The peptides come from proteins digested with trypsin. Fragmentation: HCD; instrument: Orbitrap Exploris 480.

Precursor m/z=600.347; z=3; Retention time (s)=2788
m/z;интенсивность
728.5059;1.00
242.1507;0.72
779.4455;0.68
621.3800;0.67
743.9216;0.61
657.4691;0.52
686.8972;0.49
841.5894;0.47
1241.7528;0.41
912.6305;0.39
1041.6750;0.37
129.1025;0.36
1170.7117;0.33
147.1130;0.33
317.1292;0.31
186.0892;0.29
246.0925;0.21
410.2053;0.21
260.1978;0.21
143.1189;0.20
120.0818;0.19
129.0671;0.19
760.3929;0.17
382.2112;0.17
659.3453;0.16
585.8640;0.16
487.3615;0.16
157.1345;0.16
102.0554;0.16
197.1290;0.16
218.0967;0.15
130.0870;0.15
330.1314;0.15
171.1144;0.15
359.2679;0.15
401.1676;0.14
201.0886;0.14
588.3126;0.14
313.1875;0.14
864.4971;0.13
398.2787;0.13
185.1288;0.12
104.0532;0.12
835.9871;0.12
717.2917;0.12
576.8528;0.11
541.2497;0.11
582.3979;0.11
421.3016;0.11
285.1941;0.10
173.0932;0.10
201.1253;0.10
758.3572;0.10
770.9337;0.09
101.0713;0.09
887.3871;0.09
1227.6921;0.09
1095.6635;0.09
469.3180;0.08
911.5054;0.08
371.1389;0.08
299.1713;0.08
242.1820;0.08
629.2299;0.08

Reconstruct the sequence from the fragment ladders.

The precursor's neutral mass is 1798.019 Da, given m/z 600.347 and charge 3+.

y-ion ladder, read starting at the C-terminus, from H2O plus a proton (19.018):
y1 147.1130: +128.0952 = K
y2 260.1978: +113.0848 = L/I
y3 359.2679: +99.0701 = V
y4 487.3615: +128.0936 = K
y6 657.4691: +170.1076 = possibly A + V, or G + L/I
y7 728.5059: +71.0368 = A
y8 841.5894: +113.0835 = L/I
y9 912.6305: +71.0411 = A
y10 1041.6750: +129.0445 = E
y11 1170.7117: +129.0367 = E
y12 1241.7528: +71.0411 = A
From the last y ion up to MH+: 557.27 = a stretch that the mass alone does not identify

b ions, from the N-terminus, starting at a proton (1.007):
b? 129.0671: +128.0598 = possibly Q, or A + G
b? 242.1507: +113.0836 = L/I
b? 313.1875: +71.0368 = A
b? 758.3572: +445.1697 = a stretch that the mass alone does not identify
b? 887.3871: +129.0299 = E

Given the precursor mass, the b ion at 313.1875 and the y ion at 1241.7528 break bonds that are 245.09 apart: possibly M + N

Together the steps give <gap 128.0598>LA<gap 245.09>AEEALA<gap 170.1076>KVLK, with each open stretch written as its mass. Any L could be I.

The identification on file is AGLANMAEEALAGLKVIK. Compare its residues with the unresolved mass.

Gap 128.0598 -> AG (128.059)
Gap 245.09 -> NM (245.083)
Gap 170.1076 -> GL (170.106)
Whole peptide: calculated 1798.002 Da, measured 1798.019.

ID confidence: 0.99
Assignments: 728.5059 is y7; 242.1507 is b3; 779.4455 is y15++; 621.3800 is y12++; 743.9216 is y14++; 657.4691 is y6; 686.8972 is y13++; 841.5894 is y8; 1241.7528 is y12; 912.6305 is y9; 1041.6750 is y10; 129.1025 is y1-H2O; 1170.7117 is y11; 147.1130 is y1; 317.1292 is internal ANM; 186.0892 is internal AN; 246.0925 is internal NM; 410.2053 is b5-NH3; 260.1978 is y2; 143.1189 is internal GL-CO; 129.0671 is b2; 585.8640 is y11++; 487.3615 is y4; 157.1345 is internal LA-CO; 102.0554 is Imm-E; 218.0967 is internal NM-CO; 130.0870 is y1-NH3; 330.1314 is internal AEE; 171.1144 is internal GL; 359.2679 is y3; 401.1676 is internal AEEA; 201.0886 is internal AE; 313.1875 is b4; 864.4971 is y17++; 398.2787 is internal GLKV; 185.1288 is internal LA; 104.0532 is Imm-M; 835.9871 is y16++; 576.8528 is y11-H2O++; 541.2497 is b6-NH3; 421.3016 is y8++; 285.1941 is a4; 173.0932 is internal AE-CO; 758.3572 is b8; 770.9337 is y15-NH3++; 101.0713 is a2; 887.3871 is b9; 299.1713 is internal LAN